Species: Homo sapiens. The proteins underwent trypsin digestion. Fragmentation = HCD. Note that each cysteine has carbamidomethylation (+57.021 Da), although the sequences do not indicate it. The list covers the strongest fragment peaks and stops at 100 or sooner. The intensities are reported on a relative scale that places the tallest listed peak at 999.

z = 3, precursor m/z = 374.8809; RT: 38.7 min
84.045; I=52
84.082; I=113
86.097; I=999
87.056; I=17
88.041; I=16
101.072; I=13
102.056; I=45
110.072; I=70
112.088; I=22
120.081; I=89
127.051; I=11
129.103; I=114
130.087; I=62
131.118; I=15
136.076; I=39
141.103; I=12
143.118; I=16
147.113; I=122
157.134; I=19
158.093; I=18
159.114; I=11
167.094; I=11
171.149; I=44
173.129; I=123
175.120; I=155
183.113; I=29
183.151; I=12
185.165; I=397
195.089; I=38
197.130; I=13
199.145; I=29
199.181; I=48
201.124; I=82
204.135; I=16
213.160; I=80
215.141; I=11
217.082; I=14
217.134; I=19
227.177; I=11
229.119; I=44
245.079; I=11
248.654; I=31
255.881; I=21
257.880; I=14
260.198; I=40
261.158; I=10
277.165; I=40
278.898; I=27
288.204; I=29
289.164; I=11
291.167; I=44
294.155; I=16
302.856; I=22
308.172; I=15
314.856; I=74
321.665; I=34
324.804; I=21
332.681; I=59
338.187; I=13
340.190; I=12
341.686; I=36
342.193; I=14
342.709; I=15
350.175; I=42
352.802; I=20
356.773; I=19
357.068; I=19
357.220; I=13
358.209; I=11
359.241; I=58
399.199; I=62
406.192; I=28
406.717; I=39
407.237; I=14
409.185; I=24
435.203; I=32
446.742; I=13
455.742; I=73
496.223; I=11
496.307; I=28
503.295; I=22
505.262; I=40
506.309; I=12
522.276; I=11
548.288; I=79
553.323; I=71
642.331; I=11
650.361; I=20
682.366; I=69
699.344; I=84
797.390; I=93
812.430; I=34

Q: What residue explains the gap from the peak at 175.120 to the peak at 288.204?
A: A gap of 113.084 fits leucine or isoleucine (L/I), residue mass 113.084.

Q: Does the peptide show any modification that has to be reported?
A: Negative.

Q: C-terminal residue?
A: Arginine, symbol R.

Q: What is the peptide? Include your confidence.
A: VILDEGHAIR
Assignment confidence: 99%

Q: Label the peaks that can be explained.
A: {"immonium E-H2O": 84.045, "immonium L/I": 86.097, "immonium D": 88.041, "immonium E": 102.056, "immonium H": 110.072, "immonium R-NH3": 112.088, "y1-NH3": 158.093, "internal GH-CO": 167.094, "y1": 175.120, "a2": 185.165, "internal GH": 195.089, "internal IL-CO": 199.181, "internal LD-CO": 201.124, "b2": 213.160, "internal DE-CO": 217.082, "internal IL": 227.177, "internal LD": 229.119, "internal DE": 245.079, "y4(2+)": 248.654, "y5(2+)": 277.165, "y2": 288.204, "y6-H2O(2+)": 332.681, "y6(2+)": 341.686, "y3": 359.241, "y7(2+)": 399.199, "y8(2+)": 455.742, "y5": 553.323, "y6": 682.366, "y7": 797.390}

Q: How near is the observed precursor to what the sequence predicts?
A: +1.4 ppm, based on a calculated m/z of 374.8804.

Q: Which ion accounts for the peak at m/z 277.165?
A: m/z 277.165, ion y5(2+), the last 5 residues (GHAIR), charge 2+.